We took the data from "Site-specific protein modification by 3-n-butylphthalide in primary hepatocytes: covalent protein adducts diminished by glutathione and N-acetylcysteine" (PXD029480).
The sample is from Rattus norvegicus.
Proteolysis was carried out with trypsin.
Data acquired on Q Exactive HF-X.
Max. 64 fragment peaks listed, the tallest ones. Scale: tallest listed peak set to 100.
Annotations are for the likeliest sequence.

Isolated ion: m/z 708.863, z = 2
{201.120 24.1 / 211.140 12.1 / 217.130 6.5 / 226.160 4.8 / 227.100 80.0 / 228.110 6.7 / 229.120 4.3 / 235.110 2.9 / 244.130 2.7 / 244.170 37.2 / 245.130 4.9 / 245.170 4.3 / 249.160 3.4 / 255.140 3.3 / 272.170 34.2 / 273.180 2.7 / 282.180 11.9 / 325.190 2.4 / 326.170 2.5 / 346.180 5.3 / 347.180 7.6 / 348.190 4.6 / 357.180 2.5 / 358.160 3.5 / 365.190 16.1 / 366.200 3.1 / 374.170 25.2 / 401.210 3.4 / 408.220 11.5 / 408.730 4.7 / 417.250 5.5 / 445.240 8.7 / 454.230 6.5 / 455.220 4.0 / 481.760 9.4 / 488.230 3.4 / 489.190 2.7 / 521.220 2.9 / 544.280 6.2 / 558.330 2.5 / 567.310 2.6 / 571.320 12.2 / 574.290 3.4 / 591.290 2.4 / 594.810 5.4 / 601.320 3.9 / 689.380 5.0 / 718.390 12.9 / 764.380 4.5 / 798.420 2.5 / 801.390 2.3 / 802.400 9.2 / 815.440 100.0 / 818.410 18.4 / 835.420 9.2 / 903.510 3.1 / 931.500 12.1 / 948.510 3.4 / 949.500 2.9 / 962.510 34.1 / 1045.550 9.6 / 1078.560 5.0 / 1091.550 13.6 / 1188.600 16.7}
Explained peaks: [(272.170, "y2+"), (401.210, "y3+"), (571.320, "y5+"), (718.390, "y6+"), (815.440, "y7+"), (408.220, "y7++"), (962.510, "y8+"), (481.760, "y8++"), (1091.550, "y9+"), (1188.600, "y10+"), (594.810, "y10++"), (229.120, "b2+"), (326.170, "b3+"), (455.220, "b4+"), (798.420, "y7-NH3+"), (201.120, "a2+"), (245.130, "internal FP"), (374.170, "internal PEF"), (544.280, "internal PFGLE")]
Shortlist:
- DLPEFPFGLEPR - very high
PTMs: none; Theoretical neutral mass: 1415.7085 Da; Cleavages seen: 8 of 11; Precursor neutral mass: 1415.711 Da; Peptide ends: one end was not made by the enzyme